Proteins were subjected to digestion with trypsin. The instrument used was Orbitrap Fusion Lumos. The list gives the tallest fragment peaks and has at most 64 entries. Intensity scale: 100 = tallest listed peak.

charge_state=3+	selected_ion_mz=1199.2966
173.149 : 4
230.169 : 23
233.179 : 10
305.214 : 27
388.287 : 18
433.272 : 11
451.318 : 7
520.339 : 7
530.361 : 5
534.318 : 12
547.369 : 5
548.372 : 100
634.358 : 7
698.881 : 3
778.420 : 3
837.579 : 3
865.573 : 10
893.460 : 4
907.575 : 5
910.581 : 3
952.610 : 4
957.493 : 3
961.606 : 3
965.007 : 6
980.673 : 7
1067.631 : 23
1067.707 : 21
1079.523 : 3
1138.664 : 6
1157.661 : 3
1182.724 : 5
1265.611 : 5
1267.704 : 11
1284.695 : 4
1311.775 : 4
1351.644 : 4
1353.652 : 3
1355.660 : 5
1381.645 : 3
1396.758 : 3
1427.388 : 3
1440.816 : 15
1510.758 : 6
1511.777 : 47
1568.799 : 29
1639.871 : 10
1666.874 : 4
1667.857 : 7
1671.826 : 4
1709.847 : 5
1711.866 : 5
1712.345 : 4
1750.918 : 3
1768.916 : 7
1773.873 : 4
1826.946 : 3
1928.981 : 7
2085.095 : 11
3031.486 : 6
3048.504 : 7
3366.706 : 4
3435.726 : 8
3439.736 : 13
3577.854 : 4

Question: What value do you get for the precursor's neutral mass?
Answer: 3594.868 Da; that is (m/z − 1.00728) times 3.

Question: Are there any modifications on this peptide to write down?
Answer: Yes, the peptide has a TMTpro tag on the N-terminus, a TMTpro tag on K2, a TMTpro tag on K20 and a TMTpro tag on K22.

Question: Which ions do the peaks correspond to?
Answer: 305.214 whole tag, 433.272 b1, 451.318 y1, 520.339 internal K[TMTpro]S, 530.361 y2-H2O, 534.318 b4++, 548.372 y2, 634.358 b6++, 698.881 b7++, 778.420 y8++, 837.579 a2, 865.573 b2, 952.610 b3, 965.007 y12++, 980.673 y3, 1067.631 b4, 1067.707 y4, 1138.664 b5, 1182.724 y5, 1267.704 b6, 1311.775 y6, 1396.758 b7, 1440.816 y7, 1511.777 b8, 1568.799 b9, 1639.871 a10, 1666.874 y9-NH3, 1667.857 b10, 1750.918 b11-H2O, 1768.916 b11, 1928.981 y12, 2085.095 y14, 3031.486 b20-NH3, 3048.504 b20

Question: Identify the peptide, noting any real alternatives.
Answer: [TMTpro]-QK[TMTpro]SDAEEDGVTGSQDEEDSK[TMTpro]PK[TMTpro] (0.99)

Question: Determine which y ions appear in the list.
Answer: y1, y2, y3, y4, y5, y6, y7, y8, y12 and y14.